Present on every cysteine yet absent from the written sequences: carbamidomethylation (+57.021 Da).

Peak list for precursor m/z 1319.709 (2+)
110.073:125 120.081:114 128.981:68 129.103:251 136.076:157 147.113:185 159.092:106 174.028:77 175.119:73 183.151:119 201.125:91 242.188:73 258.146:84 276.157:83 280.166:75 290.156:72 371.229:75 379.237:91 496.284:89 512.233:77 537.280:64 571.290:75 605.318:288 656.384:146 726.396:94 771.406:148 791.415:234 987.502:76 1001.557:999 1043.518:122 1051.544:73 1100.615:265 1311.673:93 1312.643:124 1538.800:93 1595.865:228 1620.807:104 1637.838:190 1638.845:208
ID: IKEWVDANSPGDLIVPLSVSLEEK (99%)
Modified residues: none
Backbone bonds with an ion: 12 of 23
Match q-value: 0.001
Precursor neutral mass: 2637.403 Da
Peak identities: 129.103 = y1-H2O, 147.113 = y1, 159.092 = immonium W, 201.125 = int(LS), 242.188 = b2, 258.146 = y2-H2O, 276.157 = y2, 371.229 = b3, 605.318 = y5, 656.384 = b5, 771.406 = b6, 791.415 = y7, 1001.557 = y9, 1043.518 = b9, 1100.615 = y10, 1312.643 = b12, 1538.800 = b14, 1595.865 = y15, 1620.807 = b15-NH3, 1637.838 = b15, 1638.845 = b15 iso1

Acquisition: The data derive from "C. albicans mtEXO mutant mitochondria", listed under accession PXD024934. Source organism: Candida albicans. The study examines how loss of the main mitochondrial RNA-degrading complex (mtEXO) changes the mitochondrial proteome of Candida albicans. Proteins from mitochondria isolated from mutant and control strains were compared by LC-MS/MS. Experimental condition: material: isolated mitochondria; extract: FASP trypsin digest. Enzyme: trypsin. Tandem mass spectra were obtained on LTQ Orbitrap Elite by means of HCD fragmentation.